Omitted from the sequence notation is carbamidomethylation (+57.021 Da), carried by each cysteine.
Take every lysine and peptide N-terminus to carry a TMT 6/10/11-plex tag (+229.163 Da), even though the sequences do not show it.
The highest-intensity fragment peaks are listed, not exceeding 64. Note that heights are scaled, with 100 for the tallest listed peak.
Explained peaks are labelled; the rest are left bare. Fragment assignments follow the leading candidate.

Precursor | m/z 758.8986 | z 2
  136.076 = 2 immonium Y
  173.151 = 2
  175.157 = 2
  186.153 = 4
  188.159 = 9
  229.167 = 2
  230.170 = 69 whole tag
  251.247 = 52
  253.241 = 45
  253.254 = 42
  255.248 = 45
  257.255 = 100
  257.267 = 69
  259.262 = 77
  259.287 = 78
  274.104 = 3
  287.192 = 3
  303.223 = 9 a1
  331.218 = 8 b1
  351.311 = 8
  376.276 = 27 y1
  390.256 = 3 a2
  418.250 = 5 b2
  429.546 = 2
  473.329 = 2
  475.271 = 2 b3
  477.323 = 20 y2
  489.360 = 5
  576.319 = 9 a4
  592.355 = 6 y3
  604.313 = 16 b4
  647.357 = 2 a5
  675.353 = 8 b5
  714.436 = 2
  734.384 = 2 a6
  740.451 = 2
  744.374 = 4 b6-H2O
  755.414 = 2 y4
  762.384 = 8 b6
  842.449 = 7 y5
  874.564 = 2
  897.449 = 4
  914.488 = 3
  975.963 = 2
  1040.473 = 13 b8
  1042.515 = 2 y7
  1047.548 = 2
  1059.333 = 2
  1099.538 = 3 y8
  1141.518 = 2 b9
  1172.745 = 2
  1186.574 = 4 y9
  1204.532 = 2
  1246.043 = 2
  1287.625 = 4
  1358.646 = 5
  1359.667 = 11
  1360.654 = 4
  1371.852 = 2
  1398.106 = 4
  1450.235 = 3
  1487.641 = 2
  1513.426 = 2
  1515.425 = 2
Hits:
1. TSGEASYN[Deamidated]TK (prob. 99%)
Mods: deamidation on N8 | Calculated monoisotopic mass: 1515.7822 Da | Protein: Vitellinogen open beta-sheet domain-containing protein (MGAL_10B011716, A0A8B6HL13) | Position in protein: 2564-2573 | Taxon: Mytilus galloprovincialis | Neutral mass: 1515.783 Da | Order not shown by the fragments: none

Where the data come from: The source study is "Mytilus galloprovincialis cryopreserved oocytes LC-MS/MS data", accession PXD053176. This sample is of Mytilus galloprovincialis origin. Conditions of this sample: material: oocytes; multiplexed conditions: seawater control, DMSO 1.5 M, ethylene glycol 1.5 M, each cryoprotectant with flash freezing or monitored slow freezing; fraction: 2. Proteins were cut into peptides with trypsin. Analysis was carried out on LTQ Orbitrap Elite.